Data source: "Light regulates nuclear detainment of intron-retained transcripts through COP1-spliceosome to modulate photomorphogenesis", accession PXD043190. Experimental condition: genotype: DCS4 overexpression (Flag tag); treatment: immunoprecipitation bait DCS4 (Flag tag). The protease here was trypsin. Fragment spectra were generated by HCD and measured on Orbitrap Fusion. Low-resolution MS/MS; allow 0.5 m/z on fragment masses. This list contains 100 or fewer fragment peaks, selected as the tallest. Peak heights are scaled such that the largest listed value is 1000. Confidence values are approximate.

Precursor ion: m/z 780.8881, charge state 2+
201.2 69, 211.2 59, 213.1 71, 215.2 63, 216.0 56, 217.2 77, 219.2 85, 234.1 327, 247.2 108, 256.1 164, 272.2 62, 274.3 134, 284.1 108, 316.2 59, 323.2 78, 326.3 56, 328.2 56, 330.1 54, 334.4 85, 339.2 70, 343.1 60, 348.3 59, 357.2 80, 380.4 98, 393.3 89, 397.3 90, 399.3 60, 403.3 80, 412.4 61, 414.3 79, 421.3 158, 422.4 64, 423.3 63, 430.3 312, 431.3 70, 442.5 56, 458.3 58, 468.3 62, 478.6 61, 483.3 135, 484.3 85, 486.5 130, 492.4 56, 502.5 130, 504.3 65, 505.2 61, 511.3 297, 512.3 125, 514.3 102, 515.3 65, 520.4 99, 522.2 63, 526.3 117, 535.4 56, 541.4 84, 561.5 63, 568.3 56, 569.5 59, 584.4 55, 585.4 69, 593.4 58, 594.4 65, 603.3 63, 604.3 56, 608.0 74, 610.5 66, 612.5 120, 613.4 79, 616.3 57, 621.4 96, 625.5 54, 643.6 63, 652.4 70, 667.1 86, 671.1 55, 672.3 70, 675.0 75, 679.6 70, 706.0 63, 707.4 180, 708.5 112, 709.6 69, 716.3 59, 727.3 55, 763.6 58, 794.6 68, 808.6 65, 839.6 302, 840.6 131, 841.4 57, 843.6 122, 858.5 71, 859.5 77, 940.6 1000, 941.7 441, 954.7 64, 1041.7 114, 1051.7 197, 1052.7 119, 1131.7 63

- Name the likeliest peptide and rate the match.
  1. SSVFVTPPQGMPVSQ: confident

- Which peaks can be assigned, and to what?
  * 234.1 = y2
* 430.3 = y4
* 561.5 = y5
* 843.6 = y8
* 940.6 = y9
* 1041.7 = y10
* 274.3 = b3
* 421.3 = b4
* 520.4 = b5
* 621.4 = b6
* 1131.7 = b11
* 217.2 = y2-17
* 412.4 = y4-18
* 403.3 = b4-18
* 502.5 = b5-18
* 393.3 = a4
* 492.4 = a5
* 593.4 = a6
* 431.3 = y4+i
* 941.7 = y9+i

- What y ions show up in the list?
  y2, y4, y5, y8, y9 and y10.

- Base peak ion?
  That peak, m/z 940.6, is y9: the last 9 residues (PPQGMPVSQ), charge 1+.

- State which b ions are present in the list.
  b3, b4, b5, b6 and b11.